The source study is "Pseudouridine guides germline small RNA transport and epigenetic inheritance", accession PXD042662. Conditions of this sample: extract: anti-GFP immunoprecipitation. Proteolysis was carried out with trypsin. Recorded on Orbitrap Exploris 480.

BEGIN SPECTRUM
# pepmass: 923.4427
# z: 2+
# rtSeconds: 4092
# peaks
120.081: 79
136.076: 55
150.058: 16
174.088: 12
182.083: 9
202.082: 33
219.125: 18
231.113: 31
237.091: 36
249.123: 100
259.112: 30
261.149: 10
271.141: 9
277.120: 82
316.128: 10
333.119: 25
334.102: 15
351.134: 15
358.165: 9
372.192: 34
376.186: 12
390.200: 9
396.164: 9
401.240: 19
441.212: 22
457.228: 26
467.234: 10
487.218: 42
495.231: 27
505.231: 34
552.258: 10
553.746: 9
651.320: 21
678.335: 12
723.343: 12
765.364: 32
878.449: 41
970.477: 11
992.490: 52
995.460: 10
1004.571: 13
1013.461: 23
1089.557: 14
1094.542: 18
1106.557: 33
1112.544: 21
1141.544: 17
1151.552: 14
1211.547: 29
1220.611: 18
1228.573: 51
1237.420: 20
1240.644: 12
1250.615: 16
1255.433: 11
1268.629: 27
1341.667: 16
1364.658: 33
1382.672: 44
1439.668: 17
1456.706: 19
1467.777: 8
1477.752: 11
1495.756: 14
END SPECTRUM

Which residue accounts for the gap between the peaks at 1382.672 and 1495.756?
The step is 113.084; leucine or isoleucine (L/I) has residue mass 113.084 and matches it.

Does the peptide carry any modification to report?
No, nothing to report.

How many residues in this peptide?
17 amino acid residues.

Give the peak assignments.
y1 +M = 150.058; y2 +S = 237.091; y3 +N = 351.134; y9 = 970.477; y11 +GN = 1141.544; y12 +S = 1228.573; y13 +I = 1341.667; y14 +D = 1456.706; b2 +EF = 277.120; b3 +L = 390.200; b4 +D = 505.231; b9 = 1013.461; b10 +V = 1112.544; b12 +GV = 1268.629; b13 +N = 1382.672; b14 +I = 1495.756; y3-H2O = 333.119; y3-NH3 = 334.102; y12-NH3 = 1211.547; y14-NH3 = 1439.668; b2-H2O = 259.112; b3-H2O = 372.192; b4-H2O = 487.218; b9-H2O = 995.460; b10-H2O = 1094.542; b11-H2O = 1151.552; b12-H2O = 1250.615; b13-H2O = 1364.658; b14-H2O = 1477.752; a2 = 249.123; NS-CO internal = 174.088; NS internal = 202.082; GVN internal = 271.141; FLD internal = 376.186; SGNH internal = 396.164; immonium F = 120.081

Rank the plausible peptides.
EFLDISGNHVGVNINSM (99%)

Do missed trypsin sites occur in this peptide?
No site was missed.

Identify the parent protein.
Lectin-like protein At3g16530 (At3g16530, Q9LK72), residues 152 to 168; number of other genes with the same peptide: 3.

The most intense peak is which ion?
m/z 249.123 is assigned as a2, that is, the first 2 residues (EF), charge 1+, minus CO.